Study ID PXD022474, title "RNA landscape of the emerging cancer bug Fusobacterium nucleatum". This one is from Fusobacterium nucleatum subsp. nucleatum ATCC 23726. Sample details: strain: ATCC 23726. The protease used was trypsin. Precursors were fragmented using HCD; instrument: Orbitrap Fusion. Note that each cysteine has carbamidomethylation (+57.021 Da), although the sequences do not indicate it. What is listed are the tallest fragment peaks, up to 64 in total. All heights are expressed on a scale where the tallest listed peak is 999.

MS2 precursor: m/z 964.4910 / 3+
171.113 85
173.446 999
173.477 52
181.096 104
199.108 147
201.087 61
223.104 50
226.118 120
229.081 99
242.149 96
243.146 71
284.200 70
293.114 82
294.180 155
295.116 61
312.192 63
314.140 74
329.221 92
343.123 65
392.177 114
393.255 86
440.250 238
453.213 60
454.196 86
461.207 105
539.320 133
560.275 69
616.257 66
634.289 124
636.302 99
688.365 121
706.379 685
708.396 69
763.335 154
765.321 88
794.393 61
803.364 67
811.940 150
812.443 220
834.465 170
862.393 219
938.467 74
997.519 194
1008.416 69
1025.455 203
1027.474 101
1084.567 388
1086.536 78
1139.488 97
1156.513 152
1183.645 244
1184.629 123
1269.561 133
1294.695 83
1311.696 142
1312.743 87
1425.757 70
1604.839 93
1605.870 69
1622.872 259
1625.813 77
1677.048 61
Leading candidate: [Delta:H(2)C(2)]-DSNKYEVYMLPTLQVSYKPTDFVK, fairly high, 85%; other, very low, 15%
PTMs: an acetaldehyde adduct on the N-terminus
Calculated mass: 2890.4463 Da
Error: +1.7 ppm
Source protein: Major outer membrane protein (HMPREF0397_1003, D5RCR8)
Protein's organism: Fusobacterium nucleatum
Order taken from the database: D1-S2, K4-Y5, P11-L13, P19-D21, F22-K24
Annotation: 171.11: internal PT-CO, 181.10: internal PT-H2O, 199.11: internal PT, 201.09: a2, 229.08: b2, 242.15: internal LQ, 243.15: internal NK, 293.11: internal YE, 294.18: internal LPT-H2O, 312.19: internal LPT, 343.12: b3, 393.26: y3, 440.25: internal PTLQ, 453.21: b4-H2O, 454.20: b4-NH3, 539.32: internal PTLQV, 634.29: b5, 688.37: y6-H2O, 706.38: y6, 763.34: b6, 811.94: y14(2+), 812.44: y14(2+)+i, 834.47: y7, 862.39: b7, 997.52: y8, 1008.42: b8-NH3, 1025.46: b8, 1084.57: y9, 1139.49: b9-NH3, 1156.51: b9, 1183.65: y10, 1269.56: b10, 1311.70: y11, 1604.84: y14-H2O, 1605.87: y14-NH3, 1622.87: y14